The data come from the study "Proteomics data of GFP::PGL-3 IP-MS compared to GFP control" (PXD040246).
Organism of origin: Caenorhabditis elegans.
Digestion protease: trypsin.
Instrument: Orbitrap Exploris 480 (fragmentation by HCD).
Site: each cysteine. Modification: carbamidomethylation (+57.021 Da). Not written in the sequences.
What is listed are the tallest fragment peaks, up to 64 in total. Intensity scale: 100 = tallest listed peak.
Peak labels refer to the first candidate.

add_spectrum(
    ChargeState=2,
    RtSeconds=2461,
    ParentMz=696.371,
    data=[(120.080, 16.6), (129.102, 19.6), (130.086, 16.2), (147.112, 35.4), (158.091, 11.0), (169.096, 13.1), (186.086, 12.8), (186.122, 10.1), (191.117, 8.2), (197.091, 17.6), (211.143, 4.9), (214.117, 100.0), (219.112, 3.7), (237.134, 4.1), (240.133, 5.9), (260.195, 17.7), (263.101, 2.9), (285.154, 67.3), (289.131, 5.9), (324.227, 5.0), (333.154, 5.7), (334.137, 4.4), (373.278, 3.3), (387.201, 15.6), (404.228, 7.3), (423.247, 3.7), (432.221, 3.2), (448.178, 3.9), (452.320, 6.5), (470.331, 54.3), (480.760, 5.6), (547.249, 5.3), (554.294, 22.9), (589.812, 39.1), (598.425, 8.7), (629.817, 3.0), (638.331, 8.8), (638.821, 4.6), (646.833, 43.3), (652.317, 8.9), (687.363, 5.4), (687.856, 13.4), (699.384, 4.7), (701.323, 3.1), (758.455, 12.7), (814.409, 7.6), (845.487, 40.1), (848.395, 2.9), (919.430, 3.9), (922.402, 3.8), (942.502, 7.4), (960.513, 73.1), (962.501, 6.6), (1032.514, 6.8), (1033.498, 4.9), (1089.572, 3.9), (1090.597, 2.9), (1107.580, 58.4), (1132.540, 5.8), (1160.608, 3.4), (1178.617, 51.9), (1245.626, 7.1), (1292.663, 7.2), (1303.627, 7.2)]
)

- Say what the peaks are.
  y1: 147.112
y2: 260.195
y3: 373.278
y4: 470.331
y5: 598.425
y6: 758.455
y7: 845.487
y7^2+: 423.247
y8: 960.513
y8^2+: 480.760
y9: 1107.580
y9^2+: 554.294
y10: 1178.617
y10^2+: 589.812
y11: 1292.663
y11^2+: 646.833
b2: 214.117
b3: 285.154
b4: 432.221
b5: 547.249
b8: 922.402
b10: 1132.540
b11: 1245.626
y1-H2O: 129.102
y1-NH3: 130.086
y4-H2O: 452.320
y8-H2O: 942.502
y9-H2O: 1089.572
y10-H2O: 1160.608
b2-NH3: 197.091
a2: 186.122
a4: 404.228
p-H2O^2+: 687.363
p-NH3^2+: 687.856
internal NA-CO: 158.091
internal NA: 186.086
internal AF-CO: 191.117
internal PL: 211.143
internal AF: 219.112
internal FD: 263.101
internal CK: 289.131
internal PLL: 324.227
internal NAF: 333.154
internal AFD: 334.137
internal NAFD: 448.178
immonium F: 120.080

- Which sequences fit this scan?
  * VNAFDSCKPLLK (confidence 0.99)

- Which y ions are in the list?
  y1, y2, y3, y4, y5, y6, y7, y8, y9, y10 and y11.